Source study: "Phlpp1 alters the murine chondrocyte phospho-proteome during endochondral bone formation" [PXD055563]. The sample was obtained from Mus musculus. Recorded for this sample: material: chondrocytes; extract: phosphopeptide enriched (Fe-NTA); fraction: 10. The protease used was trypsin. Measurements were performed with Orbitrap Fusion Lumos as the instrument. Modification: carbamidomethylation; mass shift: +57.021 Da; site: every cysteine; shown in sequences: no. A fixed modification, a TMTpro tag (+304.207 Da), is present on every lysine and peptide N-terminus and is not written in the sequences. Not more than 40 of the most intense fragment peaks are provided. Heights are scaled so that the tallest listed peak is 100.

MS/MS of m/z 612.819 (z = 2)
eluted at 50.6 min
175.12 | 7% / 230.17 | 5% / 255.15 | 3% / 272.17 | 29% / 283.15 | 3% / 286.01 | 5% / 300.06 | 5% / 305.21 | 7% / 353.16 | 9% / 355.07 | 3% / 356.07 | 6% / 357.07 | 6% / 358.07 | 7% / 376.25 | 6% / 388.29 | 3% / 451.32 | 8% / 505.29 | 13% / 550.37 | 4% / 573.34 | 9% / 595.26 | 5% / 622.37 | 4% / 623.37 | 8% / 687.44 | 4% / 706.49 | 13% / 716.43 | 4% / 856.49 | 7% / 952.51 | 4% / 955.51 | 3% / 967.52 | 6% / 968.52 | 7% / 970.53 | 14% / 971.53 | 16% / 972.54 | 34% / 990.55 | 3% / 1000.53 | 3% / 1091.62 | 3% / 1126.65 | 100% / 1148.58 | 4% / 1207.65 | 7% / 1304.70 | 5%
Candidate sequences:
#1 AEPLAS(+79.97)PR, 99%
Mods: phosphorylation on S6
Intensity explained: 18%
Backbone bonds with an ion: 4 of 7
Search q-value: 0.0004
Protein match: Coiled-coil domain-containing protein 8 homolog (Ccdc8, D3YZV8)
Protein's organism: Mus musculus
Measured neutral mass: 1223.623 Da
Peak assignments: 272.17 y2; 505.29 b2; 305.21 intact tag; 175.12 y1; 376.25 b1; 622.37 y6-H3PO4; 255.15 y2-NH3